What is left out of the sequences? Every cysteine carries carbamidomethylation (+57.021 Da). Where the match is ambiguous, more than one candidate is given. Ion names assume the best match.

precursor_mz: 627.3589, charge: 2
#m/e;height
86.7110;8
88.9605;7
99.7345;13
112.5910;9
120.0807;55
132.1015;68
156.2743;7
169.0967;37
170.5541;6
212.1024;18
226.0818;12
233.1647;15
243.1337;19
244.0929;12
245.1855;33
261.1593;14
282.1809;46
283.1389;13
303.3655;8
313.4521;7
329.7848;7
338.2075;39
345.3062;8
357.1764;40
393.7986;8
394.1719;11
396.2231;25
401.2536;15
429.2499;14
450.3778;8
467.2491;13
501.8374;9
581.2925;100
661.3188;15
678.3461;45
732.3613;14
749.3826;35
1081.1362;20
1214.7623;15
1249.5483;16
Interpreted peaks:
132.10: y1
245.19: y2
338.21: b3
467.25: b4
581.29: b5
678.35: b6
749.38: b7
661.32: b6-NH3
732.36: b7-NH3
169.10: internal PA
212.10: internal NP
226.08: internal EN-H2O
233.16: internal LF-CO
243.13: internal LE
244.09: internal EN
261.16: internal LF
282.18: internal PAL
283.14: internal NPA
357.18: internal LEN
396.22: internal NPAL
429.25: internal PALF
120.08: F immonium
First choice: [-17.0265]-QILENPALFLI
Match confidence: high, 99%
Modifications: cyclisation to pyroglutamate on the N-terminus
Molecular formula: C61H96N12O16
Calculated mass: 1252.7067 Da
Intensity explained: 79%
Cleavages seen: 7 of 10
Precursor neutral mass: 1252.703 Da

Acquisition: The biological source of the sample is Schistosoma mansoni. Sample conditions: material: esophageal fragment of adult worm; time: adult, 45 days after mouse infection. For digestion, trypsin was used. MS used: Q Exactive HF.